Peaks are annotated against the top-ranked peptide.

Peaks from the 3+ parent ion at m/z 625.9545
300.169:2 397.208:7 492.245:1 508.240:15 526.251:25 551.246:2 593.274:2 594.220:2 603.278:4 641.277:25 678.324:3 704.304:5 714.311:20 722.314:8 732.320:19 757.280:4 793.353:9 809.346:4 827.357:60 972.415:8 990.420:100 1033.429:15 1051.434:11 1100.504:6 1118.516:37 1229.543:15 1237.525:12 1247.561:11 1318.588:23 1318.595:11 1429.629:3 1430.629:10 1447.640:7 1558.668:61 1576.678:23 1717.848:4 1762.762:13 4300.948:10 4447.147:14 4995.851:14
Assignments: 300.169: b2, 397.208: y3, 492.245: int. AEKY, 508.240: y4-H2O, 526.251: y4, 551.246: y8-NH3^2, 593.274: int. KYWD, 594.220: int. YWDE, 641.277: y5, 809.346: y6-H2O, 827.357: y6, 972.415: y7-H2O, 990.420: y7, 1100.504: y8-H2O, 1118.516: y8, 1229.543: y9-H2O, 1247.561: y9, 1318.595: y10, 1429.629: y11-H2O, 1447.640: y11, 1558.668: y12-H2O, 1576.678: y12, 1762.762: y13
Proposed sequence: LWEEAEKYWDEYSK (0.99)
Mods: none; Theoretical neutral mass: 1874.8363 Da; Error: +2.9 ppm; Share of listed intensity explained: 70%; Backbone bonds with an ion: 11 of 13; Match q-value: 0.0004; Protein match: Uncharacterized protein (CD630_15810, Q186D6); Location: 96-109; Taxon: Clostridioides difficile

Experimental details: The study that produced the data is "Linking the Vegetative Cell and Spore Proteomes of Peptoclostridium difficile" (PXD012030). This one is from Clostridioides difficile 630. Conditions of this sample: strain: 630; method: 15N metabolic labelling; ZIC-HILIC fractionation; nanoLC FT-ICR MS/MS. Protein digestion was performed with trypsin.